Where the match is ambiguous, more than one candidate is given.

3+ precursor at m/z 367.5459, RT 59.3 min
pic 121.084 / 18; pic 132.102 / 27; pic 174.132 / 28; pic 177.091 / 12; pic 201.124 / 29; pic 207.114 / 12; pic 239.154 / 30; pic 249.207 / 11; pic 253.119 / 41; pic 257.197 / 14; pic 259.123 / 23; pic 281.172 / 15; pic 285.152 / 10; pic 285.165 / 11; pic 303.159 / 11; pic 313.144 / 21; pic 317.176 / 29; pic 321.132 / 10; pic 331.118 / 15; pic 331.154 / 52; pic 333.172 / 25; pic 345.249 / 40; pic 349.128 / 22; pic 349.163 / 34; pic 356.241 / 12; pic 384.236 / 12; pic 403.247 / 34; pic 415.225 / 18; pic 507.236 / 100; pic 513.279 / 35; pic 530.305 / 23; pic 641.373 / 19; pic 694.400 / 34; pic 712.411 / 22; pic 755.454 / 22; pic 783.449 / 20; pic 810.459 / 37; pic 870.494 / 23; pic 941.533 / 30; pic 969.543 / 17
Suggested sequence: RQVEKAWAL
How sure: confident
Mods: none; Monoisotopic mass: 1099.6138 Da; Backbone bonds with an ion: 6 of 8; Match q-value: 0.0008; Protein: Bifunctional coenzyme A synthase (COASY, Q13057); Protein positions: 543-551; Measured neutral mass: 1099.616 Da; Order not fixed by the main ion series: R1-Q2, W7-A8
Fragment matches:
mz,ion
132.102,y1
285.165,b2
356.241,a3
384.236,b3
513.279,b4
641.373,b5
694.400,b6-18
712.411,b6

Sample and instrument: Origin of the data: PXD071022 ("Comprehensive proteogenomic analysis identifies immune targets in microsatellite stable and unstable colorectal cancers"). Material from Homo sapiens was analysed. Conditions of this sample: material: primary tumor tissue (rectum); clinical group: rectum adenocarcinoma; extract: HLA class I peptides (W6/32 immunoprecipitation). Enzyme: none (no digestion step). Spectrometer: Orbitrap Ascend.